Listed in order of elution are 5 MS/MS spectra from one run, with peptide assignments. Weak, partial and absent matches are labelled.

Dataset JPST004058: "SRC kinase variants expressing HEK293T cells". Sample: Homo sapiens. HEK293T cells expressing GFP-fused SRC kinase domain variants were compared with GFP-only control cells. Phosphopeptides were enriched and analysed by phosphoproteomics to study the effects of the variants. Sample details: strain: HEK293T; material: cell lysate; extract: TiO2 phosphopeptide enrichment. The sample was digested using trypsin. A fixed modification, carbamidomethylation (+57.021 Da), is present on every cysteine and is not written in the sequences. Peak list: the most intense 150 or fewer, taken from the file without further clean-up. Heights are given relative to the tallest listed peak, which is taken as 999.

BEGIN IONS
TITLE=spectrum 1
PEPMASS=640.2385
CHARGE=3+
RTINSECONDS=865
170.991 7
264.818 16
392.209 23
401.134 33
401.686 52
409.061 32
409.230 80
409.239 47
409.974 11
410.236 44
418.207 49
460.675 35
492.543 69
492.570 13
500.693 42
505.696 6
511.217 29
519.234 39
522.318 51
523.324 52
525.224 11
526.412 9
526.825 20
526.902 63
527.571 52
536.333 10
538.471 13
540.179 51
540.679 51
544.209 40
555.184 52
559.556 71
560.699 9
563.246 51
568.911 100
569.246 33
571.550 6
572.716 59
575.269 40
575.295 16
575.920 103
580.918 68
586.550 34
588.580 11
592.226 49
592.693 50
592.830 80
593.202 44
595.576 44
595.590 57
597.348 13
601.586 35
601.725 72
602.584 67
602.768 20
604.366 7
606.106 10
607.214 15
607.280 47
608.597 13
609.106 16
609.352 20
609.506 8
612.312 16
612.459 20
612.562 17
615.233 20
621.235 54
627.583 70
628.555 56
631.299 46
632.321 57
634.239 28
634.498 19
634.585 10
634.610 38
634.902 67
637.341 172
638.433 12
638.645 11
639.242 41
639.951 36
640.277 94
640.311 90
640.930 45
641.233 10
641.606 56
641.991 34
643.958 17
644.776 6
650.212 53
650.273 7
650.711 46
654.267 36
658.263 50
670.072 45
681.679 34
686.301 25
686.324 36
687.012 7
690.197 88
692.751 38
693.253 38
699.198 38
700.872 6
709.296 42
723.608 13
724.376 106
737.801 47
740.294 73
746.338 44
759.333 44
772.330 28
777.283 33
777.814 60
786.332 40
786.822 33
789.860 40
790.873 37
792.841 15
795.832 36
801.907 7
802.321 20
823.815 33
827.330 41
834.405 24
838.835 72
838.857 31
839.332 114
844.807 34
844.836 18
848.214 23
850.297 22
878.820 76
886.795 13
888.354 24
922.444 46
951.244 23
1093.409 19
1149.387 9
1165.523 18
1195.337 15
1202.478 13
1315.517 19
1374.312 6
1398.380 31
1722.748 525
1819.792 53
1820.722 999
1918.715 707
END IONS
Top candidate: GSSDGRGS(ph)DSES(ph)DLPHR
P(correct): 65%
Runners-up: GSSDGRGS(ph)DS(ph)ESDLPHR - 25%
Protein: LIM and calponin homology domains-containing protein 1 (LIMCH1, Q9UPQ0)
Protein's organism: Homo sapiens
Measured neutral mass: 1917.694 Da
Fragment assignments (top candidate): y3 409.230 | y4 522.318 | y5 637.341 | b13++ 699.198 | y3-NH3 392.209 | y6-H2O 786.332 | y7-H3PO4++ 418.207 | y8-H3PO4 922.444 | y9-H3PO4++ 519.234 | y12-H3PO4++ 709.296 | y13-H3PO4++ 737.801 | y15-H3PO4++ 838.835 | y15-H2O++ 878.820 | b10-H3PO4 888.354 | b12-H3PO4++ 592.693 | b13-H3PO4++ 650.212 | b13-H2O++ 690.197 | b16-H3PO4++ 823.815 | precursor-H2O+++ 634.239 | y3 iso1 410.236 | b13-H3PO4++ iso1 650.711 | y15-H3PO4++ iso1 839.332

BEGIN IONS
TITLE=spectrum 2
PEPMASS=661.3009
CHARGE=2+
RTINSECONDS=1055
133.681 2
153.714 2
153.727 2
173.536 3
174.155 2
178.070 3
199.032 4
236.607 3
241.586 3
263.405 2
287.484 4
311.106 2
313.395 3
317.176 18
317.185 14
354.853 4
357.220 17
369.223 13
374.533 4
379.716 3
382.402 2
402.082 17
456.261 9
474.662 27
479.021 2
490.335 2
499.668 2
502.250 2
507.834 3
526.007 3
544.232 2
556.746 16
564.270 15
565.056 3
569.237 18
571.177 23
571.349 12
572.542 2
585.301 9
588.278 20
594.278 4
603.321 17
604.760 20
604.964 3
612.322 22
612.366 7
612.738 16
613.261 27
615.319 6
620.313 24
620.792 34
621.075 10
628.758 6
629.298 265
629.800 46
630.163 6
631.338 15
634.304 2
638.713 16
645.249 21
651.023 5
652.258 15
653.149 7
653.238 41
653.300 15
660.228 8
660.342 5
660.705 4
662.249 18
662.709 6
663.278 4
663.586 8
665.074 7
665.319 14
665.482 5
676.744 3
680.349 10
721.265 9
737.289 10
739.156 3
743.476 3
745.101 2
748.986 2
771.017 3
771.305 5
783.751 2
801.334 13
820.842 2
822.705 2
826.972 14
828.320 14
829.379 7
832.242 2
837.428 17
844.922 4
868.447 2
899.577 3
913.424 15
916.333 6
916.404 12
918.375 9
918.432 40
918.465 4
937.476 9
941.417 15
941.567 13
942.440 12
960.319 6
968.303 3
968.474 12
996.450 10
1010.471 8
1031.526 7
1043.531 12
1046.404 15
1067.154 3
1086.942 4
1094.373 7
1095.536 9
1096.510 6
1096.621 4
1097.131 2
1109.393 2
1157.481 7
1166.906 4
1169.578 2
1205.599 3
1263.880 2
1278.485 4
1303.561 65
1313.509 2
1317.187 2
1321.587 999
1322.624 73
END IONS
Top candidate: ALRDEY(ph)IM(ox)SK
P(correct): 90%
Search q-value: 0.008
Protein: Serine/threonine-protein kinase Chk2 (CHEK2, O96017)
Protein's organism: Homo sapiens
Measured neutral mass: 1320.587 Da
Residues the ladder does not order: A1-L2, R3-D4, M8-K10
Fragment assignments: y5 737.289 | y8++ 569.237 | b4 456.261 | b5 585.301 | b6 828.320 | b7 941.417 | b9-H2O 1157.481 | a7 913.424 | precursor-CH4SO++ 629.298 | precursor 1321.587 | precursor-CH4SO++ iso1 629.800

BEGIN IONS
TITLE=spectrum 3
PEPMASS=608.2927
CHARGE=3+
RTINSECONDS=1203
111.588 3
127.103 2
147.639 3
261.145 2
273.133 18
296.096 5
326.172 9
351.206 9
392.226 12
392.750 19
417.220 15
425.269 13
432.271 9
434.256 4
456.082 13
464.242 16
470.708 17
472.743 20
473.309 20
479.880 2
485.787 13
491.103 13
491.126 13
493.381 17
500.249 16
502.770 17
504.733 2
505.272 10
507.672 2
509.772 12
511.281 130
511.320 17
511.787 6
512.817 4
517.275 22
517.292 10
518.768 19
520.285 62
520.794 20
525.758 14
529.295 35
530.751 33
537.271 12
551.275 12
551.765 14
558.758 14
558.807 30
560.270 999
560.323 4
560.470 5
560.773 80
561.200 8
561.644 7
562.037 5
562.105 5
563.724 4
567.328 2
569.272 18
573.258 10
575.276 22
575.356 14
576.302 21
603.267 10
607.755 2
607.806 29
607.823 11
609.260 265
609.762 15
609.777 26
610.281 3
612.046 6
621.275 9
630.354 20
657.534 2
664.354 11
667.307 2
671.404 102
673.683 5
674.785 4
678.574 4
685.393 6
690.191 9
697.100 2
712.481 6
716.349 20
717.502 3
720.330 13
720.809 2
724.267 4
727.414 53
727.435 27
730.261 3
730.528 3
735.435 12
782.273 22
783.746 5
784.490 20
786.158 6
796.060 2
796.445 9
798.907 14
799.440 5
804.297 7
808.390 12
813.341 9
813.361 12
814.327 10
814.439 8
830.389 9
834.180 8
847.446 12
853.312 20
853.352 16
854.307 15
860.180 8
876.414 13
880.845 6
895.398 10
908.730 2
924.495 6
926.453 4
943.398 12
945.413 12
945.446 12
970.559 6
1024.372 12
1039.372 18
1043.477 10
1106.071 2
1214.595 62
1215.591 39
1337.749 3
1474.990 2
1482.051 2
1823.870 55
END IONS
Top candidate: RS(ph)AEEEAADLPTKPTK
P(correct): 90%
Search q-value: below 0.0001
Protein: PEST proteolytic signal-containing nuclear protein (PCNP, Q8WW12)
Protein's organism: Homo sapiens
Measured neutral mass: 1821.856 Da
Residues the ladder does not order: R1-E6, A8-D9, P11-T12, K13-K16
Fragment assignments: y4 473.309 | y6 671.404 | y7 784.490 | y7++ 392.750 | y9 970.559 | y9++ 485.787 | b6 782.273 | b7 853.312 | b9 1039.372

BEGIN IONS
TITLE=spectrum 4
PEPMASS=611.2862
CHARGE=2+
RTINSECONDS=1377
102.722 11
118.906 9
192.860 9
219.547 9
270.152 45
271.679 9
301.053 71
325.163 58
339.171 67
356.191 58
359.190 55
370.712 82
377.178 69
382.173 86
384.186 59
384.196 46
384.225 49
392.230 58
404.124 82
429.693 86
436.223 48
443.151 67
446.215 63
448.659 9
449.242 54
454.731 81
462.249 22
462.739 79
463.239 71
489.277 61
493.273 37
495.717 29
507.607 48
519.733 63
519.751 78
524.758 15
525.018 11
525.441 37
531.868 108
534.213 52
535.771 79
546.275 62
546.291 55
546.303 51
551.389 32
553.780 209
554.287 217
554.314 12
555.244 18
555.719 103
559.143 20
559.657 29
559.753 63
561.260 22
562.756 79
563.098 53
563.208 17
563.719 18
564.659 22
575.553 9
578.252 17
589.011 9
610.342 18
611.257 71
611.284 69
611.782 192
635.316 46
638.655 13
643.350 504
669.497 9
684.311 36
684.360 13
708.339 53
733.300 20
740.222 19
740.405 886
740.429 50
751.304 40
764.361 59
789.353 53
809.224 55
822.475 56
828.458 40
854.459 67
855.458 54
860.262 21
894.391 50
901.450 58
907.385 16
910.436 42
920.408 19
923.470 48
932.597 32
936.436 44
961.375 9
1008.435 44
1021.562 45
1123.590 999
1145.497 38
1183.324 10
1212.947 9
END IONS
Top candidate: SIS(ph)NPPGSNLR
P(correct): 70%
Runners-up: S(ph)ISNPPGSNLR - 25%
Protein: Serine/threonine-protein kinase WNK1 (WNK1, Q9H4A3)
Protein's organism: Homo sapiens
Measured neutral mass: 1220.558 Da
Fragment assignments (top candidate): y4 489.277 | y5 546.303 | y6 643.350 | y7 740.405 | y7++ 370.712 | y8 854.459 | b7 733.300 | y9-H3PO4 923.470 | y9-H3PO4++ 462.249 | b3-H3PO4 270.152 | b4-H3PO4 384.186 | b7-H3PO4 635.316 | precursor++ 611.284 | internal-PPGS 339.171 | y8 iso1 855.458

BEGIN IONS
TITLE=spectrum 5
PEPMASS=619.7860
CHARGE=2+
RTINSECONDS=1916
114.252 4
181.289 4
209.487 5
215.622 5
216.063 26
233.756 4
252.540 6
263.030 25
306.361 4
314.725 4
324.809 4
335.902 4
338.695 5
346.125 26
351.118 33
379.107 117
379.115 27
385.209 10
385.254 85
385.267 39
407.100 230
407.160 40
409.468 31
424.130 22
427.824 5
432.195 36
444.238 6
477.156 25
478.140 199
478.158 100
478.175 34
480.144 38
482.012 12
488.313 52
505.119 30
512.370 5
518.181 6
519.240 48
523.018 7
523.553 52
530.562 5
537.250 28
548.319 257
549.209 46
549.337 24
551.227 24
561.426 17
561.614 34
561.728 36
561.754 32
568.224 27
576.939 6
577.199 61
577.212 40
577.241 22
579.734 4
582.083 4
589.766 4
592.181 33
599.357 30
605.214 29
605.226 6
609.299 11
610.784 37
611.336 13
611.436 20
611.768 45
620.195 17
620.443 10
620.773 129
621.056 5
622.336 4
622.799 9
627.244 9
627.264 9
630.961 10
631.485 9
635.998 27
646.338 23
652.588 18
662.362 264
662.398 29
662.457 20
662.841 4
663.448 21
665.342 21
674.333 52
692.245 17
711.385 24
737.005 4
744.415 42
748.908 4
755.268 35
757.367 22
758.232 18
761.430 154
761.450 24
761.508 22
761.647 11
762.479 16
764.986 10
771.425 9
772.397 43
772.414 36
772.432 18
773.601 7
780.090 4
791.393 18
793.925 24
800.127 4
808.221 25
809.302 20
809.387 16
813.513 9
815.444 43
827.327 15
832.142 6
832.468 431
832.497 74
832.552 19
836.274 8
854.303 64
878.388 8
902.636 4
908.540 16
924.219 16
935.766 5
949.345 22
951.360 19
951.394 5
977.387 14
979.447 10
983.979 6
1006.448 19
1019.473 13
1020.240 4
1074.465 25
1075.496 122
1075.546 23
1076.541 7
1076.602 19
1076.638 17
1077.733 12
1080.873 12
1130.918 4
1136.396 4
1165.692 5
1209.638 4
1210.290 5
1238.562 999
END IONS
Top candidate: YY(ph)AVNYPLR
P(correct): 98%
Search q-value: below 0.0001
Protein: Histone deacetylase 1 (HDAC1, Q13547)
Protein's organism: Homo sapiens
Measured neutral mass: 1237.557 Da
Residues the ladder does not order: L8-R9
Fragment assignments: y3 385.254 | y4 548.319 | y5 662.362 | y6 761.430 | y7 832.468 | y8 1075.496 | b2 407.100 | b3 478.140 | b4 577.212 | b6 854.303 | b7 951.360 | y7-NH3 815.444 | a2 379.107 | a4 549.209 | precursor-H2O++ 610.784 | precursor 1238.562